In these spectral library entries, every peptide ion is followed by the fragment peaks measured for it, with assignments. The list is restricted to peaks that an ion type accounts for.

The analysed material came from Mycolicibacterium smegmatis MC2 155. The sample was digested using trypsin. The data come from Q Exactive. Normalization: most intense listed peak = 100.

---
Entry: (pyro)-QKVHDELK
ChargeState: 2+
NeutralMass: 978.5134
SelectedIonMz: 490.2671
mz: [72.082, 84.046, 84.082, 86.098, 101.072, 102.056, 110.072, 129.103, 130.087, 147.114, 240.136, 253.095, 260.198, 321.196, 382.137, 504.269, 591.292, 641.331, 720.335]
intensity: [10, 21, 38, 100, 7, 17, 35, 51, 19, 24, 12, 8, 8, 5, 5, 6, 5, 6, 5]
ion: ["imm(V)", "a1", "imm(K-NH3)", "imm(L/I)", "imm(Q)", "imm(E)", "imm(H)", "y1-H2O", "y1-NH3", "y1", "b2", "int. HD", "y2", "b3-H2O", "int. HDE", "y4", "b5", "y5", "b6"]
Estimated probability: 0.99